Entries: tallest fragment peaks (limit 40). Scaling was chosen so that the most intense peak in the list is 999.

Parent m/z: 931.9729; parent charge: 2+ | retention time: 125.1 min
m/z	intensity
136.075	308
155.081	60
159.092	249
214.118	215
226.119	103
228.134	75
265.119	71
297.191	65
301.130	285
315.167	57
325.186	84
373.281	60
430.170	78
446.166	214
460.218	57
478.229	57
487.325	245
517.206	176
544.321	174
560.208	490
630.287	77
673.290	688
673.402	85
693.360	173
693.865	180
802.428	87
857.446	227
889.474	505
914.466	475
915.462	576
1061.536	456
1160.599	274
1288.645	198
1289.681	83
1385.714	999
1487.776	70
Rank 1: GGVYTPGAVFGPTDIQQR
Confidence: 90%
Elemental formula: C83H127N23O26
Calculated mass: 1861.9323 Da
Mass error: -0.5 ppm
Intensity explained: 48%
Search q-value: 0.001
Residues whose order the peaks leave open: G1-V3, Y4-T5, P6-A8, P12-D14, I15-R18
Explained peaks: 136.075 -> immonium Y | 155.081 -> internal-PG | 214.118 -> b3 | 226.119 -> internal-PGA | 228.134 -> internal-GAV | 265.119 -> internal-YT | 325.186 -> internal-PGAV | 460.218 -> b5-H2O | 478.229 -> b5 | 544.321 -> y4 | 693.360 -> y13^2 | 693.865 -> y13^2 iso1 | 857.446 -> y7 | 914.466 -> y8 | 1061.536 -> y9 | 1160.599 -> y10 | 1385.714 -> y13

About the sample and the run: Proteolytic enzyme: trypsin. Acquired on Q Exactive.